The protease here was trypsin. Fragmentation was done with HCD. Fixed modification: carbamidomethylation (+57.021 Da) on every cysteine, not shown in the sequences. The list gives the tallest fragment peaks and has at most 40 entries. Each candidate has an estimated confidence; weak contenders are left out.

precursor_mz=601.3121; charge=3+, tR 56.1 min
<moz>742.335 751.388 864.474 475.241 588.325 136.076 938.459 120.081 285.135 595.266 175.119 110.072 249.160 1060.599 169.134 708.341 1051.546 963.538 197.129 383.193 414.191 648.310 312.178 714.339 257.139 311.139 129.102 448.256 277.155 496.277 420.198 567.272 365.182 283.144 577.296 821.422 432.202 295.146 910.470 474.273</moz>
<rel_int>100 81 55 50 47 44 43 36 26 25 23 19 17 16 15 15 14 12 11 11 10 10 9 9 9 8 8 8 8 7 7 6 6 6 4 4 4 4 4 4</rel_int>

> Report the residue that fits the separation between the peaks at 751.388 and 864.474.
Gap 113.086: leucine or isoleucine (L/I), residue mass 113.084.

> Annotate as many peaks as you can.
y1 +R at 175.119, y2 +H at 312.178, y3 +Y at 475.241, y4 +L at 588.325, y5 +Y at 751.388, y6 +I at 864.474, y7 +V at 963.538, y8 +P at 1060.599, b2 +HF at 285.135, b3 +F at 432.202, b4 +Y at 595.266, b5 +F at 742.335, b6^2 +P at 420.198, b7 +V at 938.459, b8 +I at 1051.546, b3-18 at 414.191, a2 at 257.139, a4 at 567.272, a5 at 714.339, internal PV-28 at 169.134, internal PV at 197.129, internal IY-28 at 249.160, internal IY at 277.155, internal FY-28 at 283.144, internal FF at 295.146, internal FY at 311.139, immonium H at 110.072, immonium F at 120.081, immonium Y at 136.076

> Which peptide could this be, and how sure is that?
{"HFFYFPVIYLYHR": "99%"}

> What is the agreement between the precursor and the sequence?
Error in ppm: +0.2 (calculated m/z 601.3120).

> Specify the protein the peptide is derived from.
Thioredoxin domain-containing protein 11 (TXNDC11, Q6PKC3), residues 177 to 189.